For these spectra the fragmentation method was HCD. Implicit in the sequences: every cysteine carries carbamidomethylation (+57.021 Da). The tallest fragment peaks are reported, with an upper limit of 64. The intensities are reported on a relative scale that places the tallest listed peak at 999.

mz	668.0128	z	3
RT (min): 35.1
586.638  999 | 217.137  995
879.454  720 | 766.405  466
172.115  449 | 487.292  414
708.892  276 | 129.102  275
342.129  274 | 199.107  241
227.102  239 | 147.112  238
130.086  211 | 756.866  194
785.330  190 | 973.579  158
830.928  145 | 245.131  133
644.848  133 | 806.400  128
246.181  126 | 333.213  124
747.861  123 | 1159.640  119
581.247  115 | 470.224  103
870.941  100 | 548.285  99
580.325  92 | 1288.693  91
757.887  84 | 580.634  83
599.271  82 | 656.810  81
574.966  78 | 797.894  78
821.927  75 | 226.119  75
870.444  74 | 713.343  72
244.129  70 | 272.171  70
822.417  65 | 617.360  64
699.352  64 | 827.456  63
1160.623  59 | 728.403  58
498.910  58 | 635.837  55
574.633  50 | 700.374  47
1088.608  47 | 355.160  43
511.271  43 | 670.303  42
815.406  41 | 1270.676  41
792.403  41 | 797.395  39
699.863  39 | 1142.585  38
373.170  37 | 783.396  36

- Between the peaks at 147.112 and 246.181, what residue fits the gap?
  Difference 99.069, in line with valine (V) (residue mass 99.068).

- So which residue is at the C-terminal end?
  Lysine, K.

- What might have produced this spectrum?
  - MLPEDKEADSLRGNISVK, probability 99%

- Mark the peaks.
  147.112  y1
246.181  y2
333.213  y3
617.360  y6
973.579  y9
487.292  y9++
1088.608  y10
1159.640  y11
580.325  y11++
1288.693  y12
644.848  y12++
708.892  y13++
766.405  y14++
830.928  y15++
879.454  y16++
586.638  y16+++
245.131  b2
129.102  y1-H2O
130.086  y1-NH3
1270.676  y12-H2O
635.837  y12-H2O++
700.374  y13-NH3++
757.887  y14-NH3++
821.927  y15-H2O++
822.417  y15-NH3++
870.444  y16-H2O++
870.941  y16-NH3++
713.343  b13-NH3++
217.137  a2
199.107  internal-PE-CO
227.102  internal-PE
244.129  internal-DK
342.129  internal-PED
355.160  internal-EDK-H2O
373.170  internal-EDK
470.224  internal-PEDK
670.303  internal-PEDKEA